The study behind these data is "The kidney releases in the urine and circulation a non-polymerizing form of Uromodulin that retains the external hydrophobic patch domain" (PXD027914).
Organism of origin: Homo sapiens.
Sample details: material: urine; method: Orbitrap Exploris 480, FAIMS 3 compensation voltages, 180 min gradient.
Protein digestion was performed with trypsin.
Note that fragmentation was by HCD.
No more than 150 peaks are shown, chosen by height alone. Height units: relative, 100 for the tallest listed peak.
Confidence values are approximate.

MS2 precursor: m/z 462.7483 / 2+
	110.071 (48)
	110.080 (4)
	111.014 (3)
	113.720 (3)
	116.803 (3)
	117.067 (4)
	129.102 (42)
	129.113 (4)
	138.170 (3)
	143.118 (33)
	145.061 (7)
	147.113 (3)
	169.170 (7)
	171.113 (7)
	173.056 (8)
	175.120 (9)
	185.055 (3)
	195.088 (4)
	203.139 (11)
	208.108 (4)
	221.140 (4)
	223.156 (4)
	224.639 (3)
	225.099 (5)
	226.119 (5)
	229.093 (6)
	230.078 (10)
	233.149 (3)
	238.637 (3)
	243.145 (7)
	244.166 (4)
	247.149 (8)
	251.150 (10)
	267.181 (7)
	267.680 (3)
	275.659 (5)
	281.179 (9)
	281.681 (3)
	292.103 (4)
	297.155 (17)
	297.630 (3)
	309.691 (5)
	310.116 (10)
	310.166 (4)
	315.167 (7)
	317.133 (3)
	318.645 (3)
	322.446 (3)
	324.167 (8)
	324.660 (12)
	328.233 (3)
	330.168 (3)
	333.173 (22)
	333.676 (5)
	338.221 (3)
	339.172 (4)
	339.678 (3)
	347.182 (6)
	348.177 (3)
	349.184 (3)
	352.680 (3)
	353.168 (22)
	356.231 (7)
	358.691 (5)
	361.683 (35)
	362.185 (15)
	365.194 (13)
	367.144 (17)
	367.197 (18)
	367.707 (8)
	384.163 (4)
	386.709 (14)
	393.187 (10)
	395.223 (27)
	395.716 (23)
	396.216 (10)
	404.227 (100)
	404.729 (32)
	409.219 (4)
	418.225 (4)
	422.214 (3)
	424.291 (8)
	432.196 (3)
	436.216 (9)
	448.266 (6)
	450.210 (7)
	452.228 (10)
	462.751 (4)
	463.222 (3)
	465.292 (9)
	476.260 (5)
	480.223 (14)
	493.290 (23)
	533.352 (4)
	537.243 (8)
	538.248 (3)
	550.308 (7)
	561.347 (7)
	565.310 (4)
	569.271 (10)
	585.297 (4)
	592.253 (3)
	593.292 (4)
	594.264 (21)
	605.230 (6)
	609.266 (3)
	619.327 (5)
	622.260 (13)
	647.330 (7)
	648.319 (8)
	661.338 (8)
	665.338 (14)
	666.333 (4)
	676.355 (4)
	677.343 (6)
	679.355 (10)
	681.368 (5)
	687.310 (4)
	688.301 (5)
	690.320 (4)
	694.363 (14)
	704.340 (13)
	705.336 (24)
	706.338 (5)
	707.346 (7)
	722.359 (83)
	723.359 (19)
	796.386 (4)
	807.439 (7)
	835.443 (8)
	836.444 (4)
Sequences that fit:
1. KNLHGDGIA [probable]
Modified residues: none | Theoretical neutral mass: 923.4825 Da | Mass error: -0.5 ppm | Bond coverage: 7 of 8 | Observed mass: 923.482 Da | Order not fixed by the main ion series: K1-N2
Peak annotations: 110.071: imm(H), 203.139: y(2), 226.119: b(2)-NH3, 230.078: int GDG, 238.637: b(4)-NH3++, 243.145: b(2), 247.149: b(4)++, 275.659: b(5)++, 310.116: int HGD, 324.167: b(6)-H2O++, 324.660: b(6)-NH3++, 328.233: a(3), 333.173: b(6)++, 333.676: b(6)++ isotope, 338.221: b(3)-H2O, 352.680: b(7)-H2O++, 353.168: b(7)-NH3++, 356.231: b(3), 361.683: b(7)++, 362.185: b(7)++ isotope, 365.194: int NLH, 409.219: b(8)-H2O++, 418.225: b(8)++, 422.214: int NLHG, 462.751: prec++, 465.292: a(4), 476.260: b(4)-NH3, 493.290: b(4), 550.308: b(5), 569.271: y(6), 647.330: b(6)-H2O, 665.338: b(6), 694.363: a(7), 705.336: b(7)-NH3, 706.338: b(7)-NH3 isotope, 722.359: b(7), 723.359: b(7) isotope, 835.443: b(8), 836.444: b(8) isotope